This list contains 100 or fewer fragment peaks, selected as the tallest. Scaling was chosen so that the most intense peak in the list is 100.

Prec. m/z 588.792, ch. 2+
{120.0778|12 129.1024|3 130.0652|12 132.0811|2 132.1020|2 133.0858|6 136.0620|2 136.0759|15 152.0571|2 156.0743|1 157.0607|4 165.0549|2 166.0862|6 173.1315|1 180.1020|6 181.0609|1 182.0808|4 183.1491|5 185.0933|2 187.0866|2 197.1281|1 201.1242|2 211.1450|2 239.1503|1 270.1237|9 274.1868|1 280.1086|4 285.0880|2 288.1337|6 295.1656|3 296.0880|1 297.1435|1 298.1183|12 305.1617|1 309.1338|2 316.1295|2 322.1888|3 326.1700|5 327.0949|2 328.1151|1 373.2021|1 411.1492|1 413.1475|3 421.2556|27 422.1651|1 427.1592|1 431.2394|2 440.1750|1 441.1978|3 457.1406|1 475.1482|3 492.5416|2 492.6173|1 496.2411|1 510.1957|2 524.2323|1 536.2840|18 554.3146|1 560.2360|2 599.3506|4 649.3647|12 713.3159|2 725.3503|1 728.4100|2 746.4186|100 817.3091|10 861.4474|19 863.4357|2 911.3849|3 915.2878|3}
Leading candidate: EWDPLDVRF (confidence 99%)
Backbone bonds with an ion: 7 of 8
Source protein: WD repeat-containing and planar cell polarity effector protein fritz homolog (WDPCP, O95876)
Precursor neutral mass: 1175.569 Da
What each peak is: 166.0862 = y1; 183.1491 = int(PL-28); 211.1450 = int(PL); 288.1337 = a2; 298.1183 = b2-18; 305.1617 = y2-17; 316.1295 = b2; 322.1888 = y2; 326.1700 = int(DPL); 413.1475 = b3-18; 421.2556 = y3; 441.1978 = int(DPLD); 510.1957 = b4-18; 536.2840 = y4; 649.3647 = y5; 728.4100 = y6-18; 746.4186 = y6; 861.4474 = y7

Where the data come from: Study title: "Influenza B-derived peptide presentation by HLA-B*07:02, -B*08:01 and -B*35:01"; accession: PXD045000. The biological source of the sample is Homo sapiens. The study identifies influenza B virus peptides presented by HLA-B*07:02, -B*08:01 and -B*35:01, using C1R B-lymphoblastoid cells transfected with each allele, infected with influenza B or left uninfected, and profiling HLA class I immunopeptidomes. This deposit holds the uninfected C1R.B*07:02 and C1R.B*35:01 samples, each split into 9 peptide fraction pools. Sample conditions: strain: C1R.B*35:01; material: B-lymphoblastoid cells; genotype: transfected with HLA-B*35:01; treatment: uninfected; extract: HLA class I peptides immunopurified with W6/32 antibody; fraction: pool 3. Keep in mind that nobody digested this sample with a protease before measuring it. Source instrument: Q Exactive.